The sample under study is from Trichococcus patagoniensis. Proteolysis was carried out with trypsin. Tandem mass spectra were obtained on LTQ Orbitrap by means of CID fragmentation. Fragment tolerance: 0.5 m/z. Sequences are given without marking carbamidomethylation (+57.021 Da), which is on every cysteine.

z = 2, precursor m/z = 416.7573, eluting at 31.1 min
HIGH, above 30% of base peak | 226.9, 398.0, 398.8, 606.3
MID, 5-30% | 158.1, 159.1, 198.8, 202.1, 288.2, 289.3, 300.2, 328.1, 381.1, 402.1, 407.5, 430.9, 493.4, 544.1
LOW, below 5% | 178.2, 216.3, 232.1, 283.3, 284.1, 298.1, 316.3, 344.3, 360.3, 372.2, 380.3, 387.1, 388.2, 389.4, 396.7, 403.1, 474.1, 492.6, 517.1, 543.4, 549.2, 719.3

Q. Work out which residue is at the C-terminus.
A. R, arginine.

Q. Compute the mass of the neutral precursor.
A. From (m/z − 1.00728) × 2 we get 831.500 Da.

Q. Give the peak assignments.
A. 158.1 -> y1-NH3+; 226.9 -> b2+; 232.1 -> y2+; 284.1 -> b3+; 402.1 -> y4+; 407.5 -> p-H2O++; 430.9 -> b4+; 544.1 -> b5+; 549.2 -> y5+; 606.3 -> y6+; 719.3 -> y7+

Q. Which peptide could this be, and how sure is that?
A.
1. IIGFIGGR | secure

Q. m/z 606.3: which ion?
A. Identity of m/z 606.3: y6+ - the last 6 residues (GFIGGR), charge 1+.

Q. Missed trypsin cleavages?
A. No site was missed.

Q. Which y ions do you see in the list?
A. y2, y4, y5, y6 and y7.

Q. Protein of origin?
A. Penicillin-binding protein (C8U37_109114, A0A2T5IKJ1), residues 490 to 497.